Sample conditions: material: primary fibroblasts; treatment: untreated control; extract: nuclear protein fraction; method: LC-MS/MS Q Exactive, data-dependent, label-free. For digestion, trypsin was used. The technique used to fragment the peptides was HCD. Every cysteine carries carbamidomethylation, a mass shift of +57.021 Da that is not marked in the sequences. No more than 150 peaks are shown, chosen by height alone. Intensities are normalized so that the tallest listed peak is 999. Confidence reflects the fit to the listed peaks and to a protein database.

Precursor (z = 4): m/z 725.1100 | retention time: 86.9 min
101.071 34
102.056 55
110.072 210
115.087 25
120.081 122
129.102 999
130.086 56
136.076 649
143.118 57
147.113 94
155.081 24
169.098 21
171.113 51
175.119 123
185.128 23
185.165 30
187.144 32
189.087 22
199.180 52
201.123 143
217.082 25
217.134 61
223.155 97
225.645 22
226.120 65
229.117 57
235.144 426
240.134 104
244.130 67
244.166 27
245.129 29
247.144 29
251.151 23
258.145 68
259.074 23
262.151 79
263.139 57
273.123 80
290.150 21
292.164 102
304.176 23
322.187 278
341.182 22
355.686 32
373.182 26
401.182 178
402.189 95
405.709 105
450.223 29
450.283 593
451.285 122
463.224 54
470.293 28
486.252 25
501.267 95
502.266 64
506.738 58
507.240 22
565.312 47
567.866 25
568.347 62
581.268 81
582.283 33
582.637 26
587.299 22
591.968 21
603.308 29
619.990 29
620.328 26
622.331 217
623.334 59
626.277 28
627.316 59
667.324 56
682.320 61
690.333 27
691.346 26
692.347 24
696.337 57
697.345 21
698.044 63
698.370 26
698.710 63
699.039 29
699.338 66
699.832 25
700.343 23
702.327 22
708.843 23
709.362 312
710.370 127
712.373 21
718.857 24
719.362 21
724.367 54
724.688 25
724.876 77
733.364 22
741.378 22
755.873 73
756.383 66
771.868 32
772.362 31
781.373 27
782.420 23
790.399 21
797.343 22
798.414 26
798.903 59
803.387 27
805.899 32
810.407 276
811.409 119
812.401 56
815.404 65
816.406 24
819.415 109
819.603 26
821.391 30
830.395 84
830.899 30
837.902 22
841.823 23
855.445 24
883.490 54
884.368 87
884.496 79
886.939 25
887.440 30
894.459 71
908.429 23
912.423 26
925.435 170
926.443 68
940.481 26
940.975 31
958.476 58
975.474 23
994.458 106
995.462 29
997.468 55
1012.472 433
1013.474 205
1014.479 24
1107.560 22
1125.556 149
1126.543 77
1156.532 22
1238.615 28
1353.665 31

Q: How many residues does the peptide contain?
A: 24 residues long.

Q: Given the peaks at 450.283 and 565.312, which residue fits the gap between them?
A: The spacing comes out at 115.029. That corresponds to aspartate (D), residue mass 115.027.

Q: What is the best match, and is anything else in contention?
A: {"VYKEM(+15.99)YKTDLEKDIISDTSGDFRK": "almost certain"}

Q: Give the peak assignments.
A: 102.06 imm E, 120.08 imm F, 129.10 y1-18, 130.09 y1-17, 136.08 imm Y, 147.11 y1, 189.09 internal-TS, 201.12 internal-IS, 217.08 internal-TD, 217.13 y3-17^2, 225.65 y3^2, 229.12 internal-DL, 235.14 a2, 240.13 internal-KE-18, 244.13 internal-KD, 245.13 b2-18, 258.15 internal-KE, 263.14 b2, 292.16 internal-YK, 304.18 internal-FR, 405.71 y7^2, 450.28 y3, 451.29 y3 isotope, 463.22 y8^2, 506.74 y9^2, 507.24 y9^2 isotope, 565.31 y4, 622.33 y5, 623.33 y5 isotope, 667.32 b5, 691.35 y6-18, 692.35 y6-18 isotope, 700.34 y23^4, 708.84 b11^2, 709.36 y6, 710.37 y6 isotope, 741.38 y13^2, 805.90 y14^2, 810.41 y7, 811.41 y7 isotope, 821.39 b13-18^2, 830.40 b13^2, 830.90 b13^2 isotope, 886.94 b14^2, 887.44 b14^2 isotope, 925.44 y8, 926.44 y8 isotope, 958.48 b7, 994.46 y9-18, 995.46 y9-18 isotope, 1012.47 y9, 1013.47 y9 isotope, 1014.48 y9 2nd isotope, 1107.56 y10-18, 1125.56 y10, 1156.53 b9-18, 1238.62 y11, 1353.67 y12